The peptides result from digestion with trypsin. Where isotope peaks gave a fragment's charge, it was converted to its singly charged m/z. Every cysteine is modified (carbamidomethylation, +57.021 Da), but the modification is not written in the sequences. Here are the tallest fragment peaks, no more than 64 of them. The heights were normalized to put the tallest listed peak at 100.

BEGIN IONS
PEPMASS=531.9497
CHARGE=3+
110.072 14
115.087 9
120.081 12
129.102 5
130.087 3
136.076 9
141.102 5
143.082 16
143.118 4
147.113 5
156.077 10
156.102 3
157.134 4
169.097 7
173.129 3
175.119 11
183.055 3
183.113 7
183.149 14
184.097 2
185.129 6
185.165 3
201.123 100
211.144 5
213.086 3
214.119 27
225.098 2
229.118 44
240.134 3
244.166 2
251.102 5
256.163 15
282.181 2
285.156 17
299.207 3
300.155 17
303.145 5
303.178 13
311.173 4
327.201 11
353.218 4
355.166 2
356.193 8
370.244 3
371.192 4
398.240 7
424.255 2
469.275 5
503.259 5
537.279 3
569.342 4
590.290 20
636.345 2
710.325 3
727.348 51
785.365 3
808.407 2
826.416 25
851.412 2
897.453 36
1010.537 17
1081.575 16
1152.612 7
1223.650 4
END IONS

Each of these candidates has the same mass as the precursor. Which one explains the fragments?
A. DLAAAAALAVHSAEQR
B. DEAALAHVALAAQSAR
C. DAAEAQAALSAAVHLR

The answer is DLAAAAALAVHSAEQR, option A.

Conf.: secure
Peak annotations: 201.123: a2, 727.348: y6, 229.118: b2, 897.453: y8, 214.119: internal-AAA, 826.416: y7, 590.290: y5, 1010.537: y9, 300.155: b3, 285.156: internal-AAAA, 143.082: internal-AA, 1081.575: y10, 256.163: internal-LAA, 110.072: immonium H, 303.178: y2, 327.201: internal-LAAA, 175.119: y1, 115.087: internal-AA-CO, 1152.612: y11, 185.129: internal-LA, 503.259: y4, 371.192: b4, 157.134: internal-LA-CO, 1223.650: y12, 710.325: y6-NH3, 225.098: internal-HS, 808.407: y7-H2O